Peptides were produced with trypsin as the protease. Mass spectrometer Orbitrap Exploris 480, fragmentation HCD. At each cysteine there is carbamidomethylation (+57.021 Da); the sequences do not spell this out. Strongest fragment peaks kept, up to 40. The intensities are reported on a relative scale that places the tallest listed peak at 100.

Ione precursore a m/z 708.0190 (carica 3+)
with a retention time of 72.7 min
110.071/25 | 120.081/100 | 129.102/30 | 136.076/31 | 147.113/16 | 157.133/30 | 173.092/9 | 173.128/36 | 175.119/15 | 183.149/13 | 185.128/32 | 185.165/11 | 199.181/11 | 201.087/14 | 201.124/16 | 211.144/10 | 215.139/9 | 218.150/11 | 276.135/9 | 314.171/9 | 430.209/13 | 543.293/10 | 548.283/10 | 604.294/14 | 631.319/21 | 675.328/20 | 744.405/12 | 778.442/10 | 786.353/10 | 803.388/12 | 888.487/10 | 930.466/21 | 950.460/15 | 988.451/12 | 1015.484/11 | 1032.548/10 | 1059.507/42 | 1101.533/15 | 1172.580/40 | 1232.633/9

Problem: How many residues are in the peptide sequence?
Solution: 19 residues in total.

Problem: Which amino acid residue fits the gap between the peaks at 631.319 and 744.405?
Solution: The gap equals 113.086 and corresponds to leucine or isoleucine (L/I), which has a residue mass of 113.084.

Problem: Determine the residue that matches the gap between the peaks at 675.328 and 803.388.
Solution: Delta = 128.060; match: glutamine (Q) (residue mass 128.059).

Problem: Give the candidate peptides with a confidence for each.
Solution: RTFPEIADELFQAAEADAK
P(correct): 99%
Other contenders: nothing close

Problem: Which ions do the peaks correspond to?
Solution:
  147.11 y1
  218.15 y2
  604.29 y6
  675.33 y7
  803.39 y8
  950.46 y9
  631.32 b5
  744.41 b6
  930.47 b8
  1059.51 b9
  1172.58 b10
  129.10 y1-18
  201.12 y2-17
  786.35 y8-17
  157.13 internal IA-28
  173.09 internal AE-28
  185.13 internal IA
  201.09 internal AE
  276.14 internal FQ
  314.17 internal EIA
  120.08 imm. F

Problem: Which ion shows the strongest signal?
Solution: Ion: imm. F. m/z: 120.081. Corresponds to the immonium ion of phenylalanine.

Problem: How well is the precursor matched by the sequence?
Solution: From the calculated m/z, 708.0199, an error of -1.3 ppm follows.

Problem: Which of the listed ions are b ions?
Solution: b5, b6, b8, b9 and b10.